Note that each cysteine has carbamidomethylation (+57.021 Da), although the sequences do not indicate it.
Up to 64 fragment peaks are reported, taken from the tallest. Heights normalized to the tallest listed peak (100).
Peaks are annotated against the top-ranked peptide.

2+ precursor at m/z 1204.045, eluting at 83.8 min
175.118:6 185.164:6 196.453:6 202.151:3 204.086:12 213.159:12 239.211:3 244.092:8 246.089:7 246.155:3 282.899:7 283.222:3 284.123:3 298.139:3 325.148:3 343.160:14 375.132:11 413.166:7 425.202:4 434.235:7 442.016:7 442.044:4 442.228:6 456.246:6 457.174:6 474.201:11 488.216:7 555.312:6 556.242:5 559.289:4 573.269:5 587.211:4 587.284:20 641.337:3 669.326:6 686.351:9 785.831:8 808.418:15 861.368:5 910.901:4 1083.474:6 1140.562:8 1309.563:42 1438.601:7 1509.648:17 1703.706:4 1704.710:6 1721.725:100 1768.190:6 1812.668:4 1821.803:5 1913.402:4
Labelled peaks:
- 175.118: y1
- 246.155: y2
- 434.235: y4
- 808.418: y8
- 1083.474: y10
- 1309.563: y12
- 1438.601: y13
- 1509.648: y14
- 1721.725: y16
- 861.368: y16^2+
- 910.901: y17^2+
- 213.159: b2
- 587.284: b5
- 686.351: b6
- 1703.706: y16-H2O
- 1704.710: y16-NH3
- 669.326: b6-NH3
- 185.164: a2
- 559.289: a5
- 244.092: int. NE
- 246.089: int. MN
- 284.123: int. PDA
- 298.139: int. AEP
- 325.148: int. NEV-H2O
- 343.160: int. NEV
- 375.132: int. MNE
- 413.166: int. PDAE
- 474.201: int. MNEV
- 488.216: int. LMNE
Sequence: VLMNEVPDAEPECDSSSISTAR
Estimated confidence: confident
Close rivals: none found
Mods: only the fixed ones
Formula: C97H159N27O40S2
Bond coverage: 11 of 21
Protein: Trafficking protein particle complex subunit 11 (TRAPPC11, A0A671V6Y8)
Position in protein: 539-560
Protein's organism: Sparus aurata
Precursor neutral mass: 2406.075 Da

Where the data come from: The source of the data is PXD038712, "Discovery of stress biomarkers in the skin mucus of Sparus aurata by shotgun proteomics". The origin of the sample is Sparus aurata. Recorded for this sample: material: skin mucus; treatment: hypoxia. Proteins were subjected to digestion with trypsin. Instrument used: Q Exactive.